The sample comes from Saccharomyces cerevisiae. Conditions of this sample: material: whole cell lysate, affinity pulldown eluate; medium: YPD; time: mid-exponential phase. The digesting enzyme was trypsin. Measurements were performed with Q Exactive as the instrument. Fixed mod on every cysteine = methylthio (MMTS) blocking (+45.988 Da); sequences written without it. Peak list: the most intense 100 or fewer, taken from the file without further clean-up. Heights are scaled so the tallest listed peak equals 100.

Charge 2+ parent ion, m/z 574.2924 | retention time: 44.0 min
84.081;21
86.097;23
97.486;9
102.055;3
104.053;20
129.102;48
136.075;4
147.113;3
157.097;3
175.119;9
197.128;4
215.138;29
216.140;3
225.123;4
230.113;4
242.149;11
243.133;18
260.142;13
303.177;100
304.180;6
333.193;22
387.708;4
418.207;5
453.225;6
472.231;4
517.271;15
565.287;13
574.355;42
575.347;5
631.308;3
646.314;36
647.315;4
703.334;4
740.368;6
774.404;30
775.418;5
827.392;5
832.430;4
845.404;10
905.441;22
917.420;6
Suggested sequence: ELMKEVDQR
Confidence: very high, 99%
Modifications: none | Elemental formula: C47H82N14O17S | Theoretical neutral mass: 1146.5703 Da | Error: -0.1 ppm | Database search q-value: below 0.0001 | From protein: Pleiotropic ABC efflux transporter of multiple drugs (PDR5, P33302) | Residues whose order the peaks leave open: E1-L2
Explained peaks:
| m/z | ion |
|---|---|
| 175.119 | y1 |
| 303.177 | y2 |
| 418.207 | y3 |
| 517.271 | y4 |
| 646.314 | y5 |
| 774.404 | y6 |
| 387.708 | y6++ |
| 905.441 | y7 |
| 453.225 | y7++ |
| 243.133 | b2 |
| 631.308 | b5 |
| 845.404 | b7 |
| 225.123 | b2-H2O |
| 827.392 | b7-H2O |
| 102.055 | a1 |
| 215.138 | a2 |
| 565.287 | precursor-H2O++ |
| 260.142 | internal MK |
| 84.081 | K-NH3 immonium |
| 86.097 | L/I immonium |
| 104.053 | M immonium |
| 216.140 | a2 isotope |
| 304.180 | y2 isotope |
| 647.315 | y5 isotope |